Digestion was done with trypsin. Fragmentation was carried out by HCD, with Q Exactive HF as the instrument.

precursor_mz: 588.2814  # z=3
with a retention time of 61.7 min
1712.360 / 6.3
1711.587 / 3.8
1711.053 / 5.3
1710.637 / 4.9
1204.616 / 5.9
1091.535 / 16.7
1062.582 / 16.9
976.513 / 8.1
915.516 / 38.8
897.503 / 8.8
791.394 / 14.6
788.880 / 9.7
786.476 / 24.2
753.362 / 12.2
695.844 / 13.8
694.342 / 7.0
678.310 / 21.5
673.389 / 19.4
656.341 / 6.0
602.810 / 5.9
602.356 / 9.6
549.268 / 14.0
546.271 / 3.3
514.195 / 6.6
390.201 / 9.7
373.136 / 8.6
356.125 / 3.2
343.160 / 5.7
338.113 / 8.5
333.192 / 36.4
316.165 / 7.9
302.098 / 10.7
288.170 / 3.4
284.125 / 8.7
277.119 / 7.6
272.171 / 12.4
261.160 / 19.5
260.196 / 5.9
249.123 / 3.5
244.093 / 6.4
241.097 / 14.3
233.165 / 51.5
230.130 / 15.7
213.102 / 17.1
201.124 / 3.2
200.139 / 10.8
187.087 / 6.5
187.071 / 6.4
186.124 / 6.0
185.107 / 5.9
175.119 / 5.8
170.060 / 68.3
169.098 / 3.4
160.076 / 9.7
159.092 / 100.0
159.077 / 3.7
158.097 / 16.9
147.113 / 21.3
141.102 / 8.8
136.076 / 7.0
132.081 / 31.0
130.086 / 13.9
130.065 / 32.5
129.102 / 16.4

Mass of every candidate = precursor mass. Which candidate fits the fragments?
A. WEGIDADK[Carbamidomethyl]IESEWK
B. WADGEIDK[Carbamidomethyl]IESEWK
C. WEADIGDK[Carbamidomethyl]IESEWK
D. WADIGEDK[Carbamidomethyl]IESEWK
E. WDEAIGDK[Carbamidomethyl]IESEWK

Pick B, WADGEIDK[Carbamidomethyl]IESEWK. b and y ion matches: 10 for A, 13 for B, 9 for C, 11 for D and 9 for E.

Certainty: probable, 90%
Fragment matches: 129.102 y1-H2O+; 130.086 y1-NH3+; 147.113 y1+; 159.092 immonium W; 230.130 a2+; 244.093 int ADG; 302.098 int DGE; 316.165 y2-NH3+; 333.192 y2+; 373.136 int ADGE; 546.271 y8++; 549.268 y4+; 602.810 y9++; 678.310 y5+; 695.844 y11++; 753.362 y12++; 788.880 y13++; 791.394 y6+; 976.513 y7+; 1091.535 y8+; 1204.616 y9+